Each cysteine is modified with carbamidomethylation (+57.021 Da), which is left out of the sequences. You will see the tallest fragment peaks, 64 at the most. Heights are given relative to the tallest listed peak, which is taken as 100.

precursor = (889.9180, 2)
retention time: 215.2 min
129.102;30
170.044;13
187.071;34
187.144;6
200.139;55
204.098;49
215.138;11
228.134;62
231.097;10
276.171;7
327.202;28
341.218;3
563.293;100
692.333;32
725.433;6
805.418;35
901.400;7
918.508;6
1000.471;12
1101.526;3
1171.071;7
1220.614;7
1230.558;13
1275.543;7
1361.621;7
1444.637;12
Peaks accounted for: 204.098 -> y2, 187.071 -> y2-NH3, 1230.558 -> b10, 1000.471 -> b8, 1444.637 -> b12-H2O, 276.171 -> b2, 901.400 -> b7, 1361.621 -> b11, 1101.526 -> b9
ID: FKSEFFDVTEMTLNA
Probability correct: 99%
Chemical formula: C81H119N17O26S
Calculated mass: 1777.8233 Da
Precursor mass error: -1.0 ppm
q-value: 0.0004
Neutral mass: 1777.821 Da
Probable co-eluting peptide: NLVLERPSTSEEMDFLLEPGSRF (3+, m/z 889.44): 228.134 -> b2, 327.202 -> b3, 563.293 -> y5, 692.333 -> y6, 725.433 -> b6, 805.418 -> y7, 918.508 -> y8

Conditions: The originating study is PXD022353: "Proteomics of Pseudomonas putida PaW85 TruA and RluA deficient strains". The sample under study is from Pseudomonas putida KT2440. Sample conditions: strain: PaW85 (KT2440 isogenic); material: whole cells; genotype: rluA deletion; medium: M9 glucose + casamino acids; time: mid-log phase. Enzymatic digestion was performed using trypsin. Instrument used: LTQ Orbitrap XL.